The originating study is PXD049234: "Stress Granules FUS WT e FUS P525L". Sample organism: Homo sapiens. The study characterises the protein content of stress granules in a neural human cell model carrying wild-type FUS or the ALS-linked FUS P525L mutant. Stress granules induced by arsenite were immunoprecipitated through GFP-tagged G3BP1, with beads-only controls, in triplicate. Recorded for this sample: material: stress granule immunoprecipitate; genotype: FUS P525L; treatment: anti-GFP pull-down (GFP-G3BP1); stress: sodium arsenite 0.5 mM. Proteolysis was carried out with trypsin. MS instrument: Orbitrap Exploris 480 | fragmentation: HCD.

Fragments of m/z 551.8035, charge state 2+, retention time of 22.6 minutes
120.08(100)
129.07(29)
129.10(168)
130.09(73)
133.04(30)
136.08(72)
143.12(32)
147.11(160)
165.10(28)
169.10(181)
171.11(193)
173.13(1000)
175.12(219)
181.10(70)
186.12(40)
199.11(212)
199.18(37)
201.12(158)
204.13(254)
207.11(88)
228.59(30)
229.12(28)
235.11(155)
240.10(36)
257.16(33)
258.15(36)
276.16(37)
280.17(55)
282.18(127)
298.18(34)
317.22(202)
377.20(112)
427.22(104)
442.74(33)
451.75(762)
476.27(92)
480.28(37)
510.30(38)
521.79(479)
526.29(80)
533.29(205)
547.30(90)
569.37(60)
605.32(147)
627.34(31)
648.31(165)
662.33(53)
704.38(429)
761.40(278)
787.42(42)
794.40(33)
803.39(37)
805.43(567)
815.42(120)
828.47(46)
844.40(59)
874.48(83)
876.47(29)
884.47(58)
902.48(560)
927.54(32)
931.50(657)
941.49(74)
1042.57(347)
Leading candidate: SLPTVEVTEK
Assignment confidence: 99%
Formula: C48H83N11O18
Calculated mass: 1101.5918 Da
Intensity explained: 54%
Bonds covered: 8 of 9
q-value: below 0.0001
Stretches of unproven order: S1-L2
Annotation: 147.11 is y1 +K, 276.16 is y2 +E, 377.20 is y3 +T, 476.27 is y4 +V, 605.32 is y5 +E, 704.38 is y6 +V, 805.43 is y7 +T, 902.48 is y8 +P, 451.75 is y8(2+), 201.12 is b2 +SL, 298.18 is b3 +P, 627.34 is b6 +TVE, 129.10 is y1-18, 130.09 is y1-17, 258.15 is y2-18, 787.42 is y7-18, 884.47 is y8-18, 442.74 is y8-18(2+), 280.17 is b3-18, 480.28 is b5-18, 173.13 is a2, 171.11 is internal PT-28, 181.10 is internal PT-18, 199.11 is internal PT, 229.12 is internal VE, 427.22 is internal PTVE, 526.29 is internal PTVEV